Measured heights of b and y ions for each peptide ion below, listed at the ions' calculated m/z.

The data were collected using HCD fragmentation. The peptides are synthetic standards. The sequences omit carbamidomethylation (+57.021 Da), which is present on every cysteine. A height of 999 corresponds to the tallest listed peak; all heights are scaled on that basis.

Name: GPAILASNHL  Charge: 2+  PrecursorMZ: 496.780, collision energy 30
838.478 (250) y8+ | 767.441 (300) y7+ |
654.357 (999) y6+ | 541.273 (639) y5+ |
470.236 (220) y4+ | 468.269 (80) y9++ |
452.287 (90) b5+ | 431.233 (20) b9++ |
384.224 (30) y7++ | 383.204 (70) y3+ |
339.203 (310) b4+ | 269.161 (230) y2+ |
226.119 (899) b3+ | 155.081 (420) b2+

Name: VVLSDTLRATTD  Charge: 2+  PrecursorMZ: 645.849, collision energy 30
1191.622 (60) y11+ | 1092.553 (959) y10+ |
1056.605 (70) b10+ | 979.469 (769) y9+ |
955.557 (30) b9+ | 892.437 (270) y8+ |
884.520 (40) b8+ | 777.410 (210) y7+ |
676.362 (100) y6+ | 563.278 (100) y5+ |
546.780 (50) y10++ | 514.287 (10) b5+ |
399.260 (30) b4+ | 336.140 (10) y3+ |
312.228 (120) b3+ | 235.092 (160) y2+ |
199.144 (999) b2+ | 134.045 (20) y1+

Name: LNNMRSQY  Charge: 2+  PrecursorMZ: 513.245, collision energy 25
912.399 (549) y7+ | 844.409 (230) b7+ |
798.356 (999) y6+ | 716.351 (70) b6+ |
684.313 (260) y5+ | 629.319 (90) b5+ |
553.273 (200) y4+ | 473.218 (30) b4+ |
456.703 (50) y7++ | 422.708 (160) b7++ |
399.682 (20) y6++ | 397.172 (60) y3+ |
358.679 (50) b6++ | 342.177 (100) b3+ |
310.140 (30) y2+ | 228.134 (450) b2+ |
182.081 (290) y1+

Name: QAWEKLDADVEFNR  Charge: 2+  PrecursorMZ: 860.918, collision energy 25
1335.654 (333) y11+ | 1206.611 (500) y10+ |
1078.516 (999) y9+ | 1057.495 (166) b9+ |
965.432 (999) y8+ | 871.431 (166) b7+ |
850.405 (500) y7+ | 761.370 (833) y12++ |
664.341 (500) y5+ | 603.809 (166) y10++ |
515.225 (333) b4+ | 386.182 (333) b3+ |
200.103 (166) b2+ | 175.119 (166) y1+

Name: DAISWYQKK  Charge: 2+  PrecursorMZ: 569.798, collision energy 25
952.525 (140) y7+ | 864.389 (10) b7+ |
839.441 (999) y6+ | 752.409 (240) y5+ |
736.330 (20) b6+ | 573.267 (20) b5+ |
566.330 (240) y4+ | 512.285 (280) y8++ |
476.766 (639) y7++ | 420.224 (220) y6++ |
403.266 (60) y3+ | 387.187 (120) b4+ |
376.708 (20) y5++ | 300.155 (260) b3+ |
275.208 (80) y2+ | 187.071 (290) b2+ |
147.113 (90) y1+

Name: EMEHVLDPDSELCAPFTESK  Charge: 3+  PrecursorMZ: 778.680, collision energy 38
1282.526 (110) b11+ | 1153.483 (20) b10+ |
1066.451 (90) b9+ | 1052.508 (100) y9+ |
939.424 (380) y8+ | 854.371 (799) b7+ |
779.393 (569) y7+ | 739.344 (240) b6+ |
708.356 (999) y6+ | 626.260 (500) b5+ |
611.304 (140) y5+ | 577.245 (40) b10++ |
527.192 (410) b4+ | 476.216 (20) b8++ |
464.235 (410) y4+ | 363.187 (120) y3+ |
354.682 (70) y6++ | 261.090 (30) b2+ |
234.145 (320) y2+ | 147.113 (160) y1+

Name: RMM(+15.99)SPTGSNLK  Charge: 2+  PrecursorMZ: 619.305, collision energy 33
1091.497 (222) b10+ | 978.413 (999) b9+ |
864.370 (500) b8+ | 803.426 (111) y8+ |
777.338 (333) b7+ | 720.317 (333) b6+ |
716.394 (222) y7+ | 546.252 (166) b10++ |
522.216 (333) b4+ | 518.293 (111) y5+ |
461.272 (111) y4+ | 435.184 (55) b3+ |
432.689 (111) b8++ | 374.240 (222) y3+ |
360.662 (55) b6++ | 260.197 (611) y2+ |
147.113 (999) y1+

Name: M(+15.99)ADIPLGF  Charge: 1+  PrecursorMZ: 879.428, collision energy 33
714.349 (10) b7+ | 546.329 (50) y5+ |
544.244 (80) b5+ | 447.191 (190) b4+ |
433.245 (999) y4+ | 336.192 (110) y3+ |
334.107 (739) b3+ | 223.108 (50) y2+ |
219.080 (490) b2+ | 166.086 (30) y1+

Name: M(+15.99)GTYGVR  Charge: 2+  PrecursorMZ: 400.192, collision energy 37
652.341 (300) y6+ | 595.320 (220) y5+ |
494.272 (839) y4+ | 331.209 (999) y3+ |
306.112 (40) b3+ | 274.187 (120) y2+ |
247.640 (30) y4++ | 205.064 (290) b2+ |
175.119 (879) y1+

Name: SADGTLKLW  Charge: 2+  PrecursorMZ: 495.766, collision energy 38
903.493 (10) y8+ | 832.456 (90) y7+ |
786.436 (60) b8+ | 717.429 (90) y6+ |
673.352 (10) b7+ | 660.408 (30) y5+ |
559.360 (150) y4+ | 545.257 (20) b6+ |
446.276 (430) y3+ | 432.173 (30) b5+ |
331.125 (20) b4+ | 330.708 (20) y5++ |
318.181 (200) y2+ | 274.103 (759) b3+ |
205.097 (370) y1+ | 159.076 (999) b2+

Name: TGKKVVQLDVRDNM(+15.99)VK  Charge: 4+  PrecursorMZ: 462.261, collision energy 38
1233.626 (21) y10+ | 1105.567 (41) y9+ |
992.483 (62) y8+ | 877.456 (41) y7+ |
780.432 (51) y13++ | 778.388 (31) y6+ |
741.462 (31) b7+ | 727.410 (93) b13++ |
716.385 (93) y12++ | 670.388 (31) b12++ |
666.851 (155) y11++ | 622.286 (41) y5+ |
617.316 (185) y10++ | 582.329 (21) y15+++ |
567.310 (21) b15+++ | 563.322 (21) y14+++ |
553.287 (206) y9++ | 520.624 (21) y13+++ |
514.335 (216) b5+ | 507.260 (82) y4+ |
496.745 (185) y8++ | 447.261 (41) b12+++ |
439.232 (999) y7++ | 427.777 (31) b8++ |
415.266 (144) b4+ | 393.217 (21) y3+ |
389.697 (31) y6++ | 307.205 (72) b6++ |
287.171 (103) b3+ | 257.671 (31) b5++ |
246.181 (196) y2+ | 159.076 (134) b2+ |
147.113 (618) y1+

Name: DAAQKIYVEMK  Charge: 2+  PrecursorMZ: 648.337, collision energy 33
1149.561 (30) b10+ | 1109.602 (100) y9+ |
1038.565 (140) y8+ | 1018.520 (130) b9+ |
910.507 (519) y7+ | 889.478 (120) b8+ |
790.409 (180) b7+ | 782.412 (559) y6+ |
669.328 (509) y5+ | 627.346 (330) b6+ |
590.823 (230) y10++ | 555.305 (250) y9++ |
519.786 (40) y8++ | 514.262 (80) b5+ |
506.264 (260) y4+ | 455.757 (70) y7++ |
407.196 (270) y3+ | 395.708 (10) b7++ |
386.167 (240) b4+ | 278.153 (999) y2+ |
258.108 (460) b3+ | 187.071 (889) b2+ |
147.113 (609) y1+